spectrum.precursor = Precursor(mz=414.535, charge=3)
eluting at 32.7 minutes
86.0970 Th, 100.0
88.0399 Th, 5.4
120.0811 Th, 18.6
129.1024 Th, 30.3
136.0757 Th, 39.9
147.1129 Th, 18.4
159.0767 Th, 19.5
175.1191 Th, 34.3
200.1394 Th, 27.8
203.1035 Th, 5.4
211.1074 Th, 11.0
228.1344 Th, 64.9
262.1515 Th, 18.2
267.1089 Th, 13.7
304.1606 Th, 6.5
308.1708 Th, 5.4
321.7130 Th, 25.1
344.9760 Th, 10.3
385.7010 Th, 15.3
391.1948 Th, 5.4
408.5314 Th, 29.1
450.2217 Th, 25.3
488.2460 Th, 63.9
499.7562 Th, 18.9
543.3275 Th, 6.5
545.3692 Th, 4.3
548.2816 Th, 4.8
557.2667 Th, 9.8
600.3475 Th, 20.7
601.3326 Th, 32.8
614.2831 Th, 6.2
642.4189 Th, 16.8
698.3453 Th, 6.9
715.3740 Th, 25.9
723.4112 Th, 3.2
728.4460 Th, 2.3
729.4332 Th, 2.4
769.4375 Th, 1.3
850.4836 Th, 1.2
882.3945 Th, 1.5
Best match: QDVERFYER - 99%
Mods: none
Elemental formula: C54H80N16O18
Calculated mass: 1240.5836 Da
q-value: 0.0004
From protein: Structural maintenance of chromosomes protein 5 (Smc5, Q8CG46)
Position in protein: 248-256
Precursor neutral mass: 1240.583 Da
Order not shown by the fragments: R5-Y7
Labelled peaks:
- 88.0399: immonium D
- 120.0811: immonium F
- 136.0757: immonium Y
- 175.1191: y1
- 304.1606: y2
- 385.7010: y5²⁺
- 408.5314: precursor-H2O³⁺
- 450.2217: y6²⁺
- 499.7562: y7²⁺
- 557.2667: y8²⁺
Probable co-eluting peptide: INLPESR [z=2] - b2 228.1344, y2 262.1515, y3 391.1948, y4 488.2460, y5 601.3326, y6 715.3740

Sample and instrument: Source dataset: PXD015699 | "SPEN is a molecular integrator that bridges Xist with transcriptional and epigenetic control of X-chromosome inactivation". The sample analysed here came from Mus musculus. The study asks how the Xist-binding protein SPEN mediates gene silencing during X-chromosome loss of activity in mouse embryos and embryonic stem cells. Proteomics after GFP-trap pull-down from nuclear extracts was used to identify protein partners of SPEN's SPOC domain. Sample details: material: nuclear extract; extract: GFP-trap immunoprecipitate. The digest was prepared with trypsin. Instrument and fragmentation method: Q Exactive HF-X, HCD.